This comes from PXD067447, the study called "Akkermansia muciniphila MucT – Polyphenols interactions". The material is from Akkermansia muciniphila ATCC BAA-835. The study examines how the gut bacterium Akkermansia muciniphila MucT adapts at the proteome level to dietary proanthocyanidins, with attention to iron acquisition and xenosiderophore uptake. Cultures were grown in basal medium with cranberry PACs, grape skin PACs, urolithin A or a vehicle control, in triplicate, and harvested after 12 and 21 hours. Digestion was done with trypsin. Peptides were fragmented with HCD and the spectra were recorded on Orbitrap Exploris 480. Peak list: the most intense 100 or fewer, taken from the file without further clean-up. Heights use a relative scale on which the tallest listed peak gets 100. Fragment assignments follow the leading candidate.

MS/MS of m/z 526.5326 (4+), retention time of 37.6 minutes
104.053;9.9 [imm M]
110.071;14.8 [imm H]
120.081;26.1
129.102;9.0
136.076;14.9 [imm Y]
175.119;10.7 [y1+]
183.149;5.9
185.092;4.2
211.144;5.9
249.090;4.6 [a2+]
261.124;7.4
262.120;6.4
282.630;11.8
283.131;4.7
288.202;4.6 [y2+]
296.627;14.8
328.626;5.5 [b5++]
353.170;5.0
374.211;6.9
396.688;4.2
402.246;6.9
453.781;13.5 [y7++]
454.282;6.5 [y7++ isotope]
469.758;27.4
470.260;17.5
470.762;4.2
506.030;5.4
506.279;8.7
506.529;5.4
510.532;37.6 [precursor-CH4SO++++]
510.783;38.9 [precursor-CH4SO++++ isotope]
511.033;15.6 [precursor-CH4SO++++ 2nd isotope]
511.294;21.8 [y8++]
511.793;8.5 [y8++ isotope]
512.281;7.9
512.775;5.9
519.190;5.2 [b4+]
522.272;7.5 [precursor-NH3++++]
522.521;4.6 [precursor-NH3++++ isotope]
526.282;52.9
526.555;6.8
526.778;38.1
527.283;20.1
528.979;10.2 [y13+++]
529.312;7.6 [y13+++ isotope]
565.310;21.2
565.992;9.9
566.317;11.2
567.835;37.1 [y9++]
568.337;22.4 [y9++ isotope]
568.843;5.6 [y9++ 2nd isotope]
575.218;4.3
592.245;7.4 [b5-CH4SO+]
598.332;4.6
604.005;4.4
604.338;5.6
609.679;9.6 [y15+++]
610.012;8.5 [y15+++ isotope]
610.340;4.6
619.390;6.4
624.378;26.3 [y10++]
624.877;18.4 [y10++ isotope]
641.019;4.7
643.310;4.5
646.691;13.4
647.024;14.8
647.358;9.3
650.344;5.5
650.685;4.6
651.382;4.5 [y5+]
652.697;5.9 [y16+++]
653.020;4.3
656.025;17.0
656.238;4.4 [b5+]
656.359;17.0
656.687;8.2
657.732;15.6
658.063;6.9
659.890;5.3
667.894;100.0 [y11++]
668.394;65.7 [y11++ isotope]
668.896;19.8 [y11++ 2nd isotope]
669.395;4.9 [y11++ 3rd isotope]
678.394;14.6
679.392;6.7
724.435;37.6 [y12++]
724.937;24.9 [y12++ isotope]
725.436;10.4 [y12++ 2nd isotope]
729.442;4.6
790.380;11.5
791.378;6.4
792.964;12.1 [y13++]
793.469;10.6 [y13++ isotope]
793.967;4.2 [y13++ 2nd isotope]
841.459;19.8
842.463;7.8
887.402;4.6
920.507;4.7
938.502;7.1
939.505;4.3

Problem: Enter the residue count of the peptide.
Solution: Peptide length = 17 residues.

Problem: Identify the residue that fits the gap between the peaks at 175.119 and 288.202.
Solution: They sit 113.083 apart, and that matches leucine or isoleucine (L/I) (residue mass 113.084).

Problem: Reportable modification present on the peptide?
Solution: Yes, the peptide has oxidation on M1.

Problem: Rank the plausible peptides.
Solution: M(ox)ENQHLSLLDRVYTVLR (0.99)

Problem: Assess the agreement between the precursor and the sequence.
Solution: m/z calculated: 526.5308. Resulting error: +3.3 ppm.